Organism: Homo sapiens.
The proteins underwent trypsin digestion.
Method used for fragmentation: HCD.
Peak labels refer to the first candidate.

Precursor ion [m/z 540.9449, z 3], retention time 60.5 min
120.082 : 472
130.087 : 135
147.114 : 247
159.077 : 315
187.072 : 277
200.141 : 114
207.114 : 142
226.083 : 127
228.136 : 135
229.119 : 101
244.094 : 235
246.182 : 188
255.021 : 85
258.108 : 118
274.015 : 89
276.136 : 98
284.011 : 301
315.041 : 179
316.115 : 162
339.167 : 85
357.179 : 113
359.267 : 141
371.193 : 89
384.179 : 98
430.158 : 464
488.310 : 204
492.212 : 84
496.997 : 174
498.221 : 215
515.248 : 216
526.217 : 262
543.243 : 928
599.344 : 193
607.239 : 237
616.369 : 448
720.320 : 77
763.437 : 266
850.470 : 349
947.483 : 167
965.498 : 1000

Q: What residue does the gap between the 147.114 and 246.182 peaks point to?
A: Observed 99.068, residue mass 99.068, matched to valine (V).

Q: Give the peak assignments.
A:
- 147.114: y1 +K
- 246.182: y2 +V
- 359.267: y3 +I
- 488.310: y4 +E
- 616.369: y5 +Q
- 763.437: y6 +F
- 850.470: y7 +S
- 965.498: y8 +D
- 187.072: b2 +DA
- 316.115: b3 +E
- 430.158: b4 +N
- 543.243: b5 +L
- 130.087: y1-NH3
- 599.344: y5-NH3
- 947.483: y8-H2O
- 526.217: b5-NH3
- 159.077: a2
- 515.248: a5
- 200.141: NL-CO internal
- 226.083: EN-H2O internal
- 228.136: NL internal
- 229.119: ID internal
- 244.094: EN internal
- 258.108: QE internal
- 276.136: FQ internal
- 339.167: ENL-H2O internal
- 357.179: ENL internal
- 371.193: QEI internal
- 492.212: SFQE internal
- 120.082: F immonium

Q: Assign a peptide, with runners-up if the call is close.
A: DAENLIDSFQEIVK
Match probability: 99%
Not ruled out: none